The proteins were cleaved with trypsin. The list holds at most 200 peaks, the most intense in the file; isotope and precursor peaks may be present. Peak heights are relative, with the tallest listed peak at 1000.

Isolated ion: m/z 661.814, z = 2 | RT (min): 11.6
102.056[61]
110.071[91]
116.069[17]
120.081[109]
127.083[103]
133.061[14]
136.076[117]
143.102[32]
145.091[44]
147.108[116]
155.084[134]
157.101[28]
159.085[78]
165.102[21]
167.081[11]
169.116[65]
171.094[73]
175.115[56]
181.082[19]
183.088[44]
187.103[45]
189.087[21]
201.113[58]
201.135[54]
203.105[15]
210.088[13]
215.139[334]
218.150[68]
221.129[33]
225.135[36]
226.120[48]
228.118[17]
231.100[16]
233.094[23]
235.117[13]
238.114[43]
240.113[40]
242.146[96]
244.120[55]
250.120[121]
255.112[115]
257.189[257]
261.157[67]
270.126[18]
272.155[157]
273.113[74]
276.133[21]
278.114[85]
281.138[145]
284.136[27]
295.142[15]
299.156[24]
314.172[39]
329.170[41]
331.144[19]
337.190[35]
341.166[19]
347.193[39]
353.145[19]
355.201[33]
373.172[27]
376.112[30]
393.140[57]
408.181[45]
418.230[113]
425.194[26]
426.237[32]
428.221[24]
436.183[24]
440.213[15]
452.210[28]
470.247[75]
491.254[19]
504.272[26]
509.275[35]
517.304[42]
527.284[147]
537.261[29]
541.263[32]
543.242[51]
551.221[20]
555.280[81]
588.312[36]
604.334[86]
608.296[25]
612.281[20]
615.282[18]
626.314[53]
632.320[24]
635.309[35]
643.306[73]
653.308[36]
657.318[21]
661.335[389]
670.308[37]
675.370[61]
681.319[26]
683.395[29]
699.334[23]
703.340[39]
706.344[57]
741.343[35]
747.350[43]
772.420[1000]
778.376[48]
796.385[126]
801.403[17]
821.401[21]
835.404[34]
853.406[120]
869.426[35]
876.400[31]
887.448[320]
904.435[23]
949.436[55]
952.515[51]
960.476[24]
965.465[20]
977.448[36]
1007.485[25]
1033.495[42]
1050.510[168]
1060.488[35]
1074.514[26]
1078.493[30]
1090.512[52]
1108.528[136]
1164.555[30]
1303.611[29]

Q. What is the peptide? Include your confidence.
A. GTNYDPASVAEAK, probability 0.99

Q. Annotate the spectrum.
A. 102.06 is imm(E); 136.08 is imm(Y); 218.15 is y2; 255.11 is b3-H2O; 347.19 is y3; 355.20 is internal PASV; 393.14 is internal NYD; 418.23 is y4; 426.24 is internal PASVA; 436.18 is b4; 517.30 is y5; 555.28 is internal PASVAE; 604.33 is y6; 653.31 is prec-NH3(2+); 675.37 is y7; 772.42 is y8; 887.45 is y9; 1050.51 is y10; 1164.56 is y11

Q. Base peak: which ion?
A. The peak at m/z 772.420 is y8: the last 8 residues (PASVAEAK), charge 1+.